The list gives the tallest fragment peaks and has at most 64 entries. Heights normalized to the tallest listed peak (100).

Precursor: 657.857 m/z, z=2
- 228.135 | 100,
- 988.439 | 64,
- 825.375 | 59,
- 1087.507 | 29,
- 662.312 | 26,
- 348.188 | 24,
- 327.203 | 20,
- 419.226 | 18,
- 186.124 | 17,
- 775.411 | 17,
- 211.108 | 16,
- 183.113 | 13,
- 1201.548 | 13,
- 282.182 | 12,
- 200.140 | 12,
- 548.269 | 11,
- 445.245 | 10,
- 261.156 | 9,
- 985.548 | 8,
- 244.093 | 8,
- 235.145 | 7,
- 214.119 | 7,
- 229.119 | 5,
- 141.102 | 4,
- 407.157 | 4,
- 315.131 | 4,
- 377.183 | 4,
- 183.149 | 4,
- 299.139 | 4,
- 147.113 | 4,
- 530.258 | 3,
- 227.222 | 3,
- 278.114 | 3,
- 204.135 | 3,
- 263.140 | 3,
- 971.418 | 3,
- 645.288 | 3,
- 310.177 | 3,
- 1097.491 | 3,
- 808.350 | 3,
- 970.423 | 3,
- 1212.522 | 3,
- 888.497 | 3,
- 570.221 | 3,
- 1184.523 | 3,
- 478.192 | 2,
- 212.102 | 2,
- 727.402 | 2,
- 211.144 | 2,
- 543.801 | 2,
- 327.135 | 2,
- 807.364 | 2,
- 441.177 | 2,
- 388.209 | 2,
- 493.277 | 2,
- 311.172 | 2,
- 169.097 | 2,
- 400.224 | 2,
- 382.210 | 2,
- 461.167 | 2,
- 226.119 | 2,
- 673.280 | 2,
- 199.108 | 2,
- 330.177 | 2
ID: LDTPLPDRPYK
Confidence in the match: probable
Modified residues: none
Explained intensity: 10%
Bonds covered: 6 of 10
Protein's organism: Danio rerio
Identified fragments: 147.113 is y1 | 211.108 is b2-H2O | 229.119 is b2 | 310.177 is y2 | 388.209 is y6 2+ | 493.277 is y8 2+ | 543.801 is y9 2+ | 775.411 is y6 | 888.497 is y7 | 985.548 is y8
Probable co-eluting peptide: INVYYNEASGGK, 2+, precursor 657.82. Ions: 204.135 is y2 | 228.135 is b2 | 261.156 is y3 | 327.203 is b3 | 348.188 is y4 | 419.226 is y5 | 548.269 is y6 | 662.312 is y7 | 825.375 is y8 | 988.439 is y9 | 1087.507 is y10 | 1201.548 is y11

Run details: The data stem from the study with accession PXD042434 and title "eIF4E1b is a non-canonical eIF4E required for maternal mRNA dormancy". Species sampled: Danio rerio. Proteins were digested with trypsin. Fragmentation | HCD.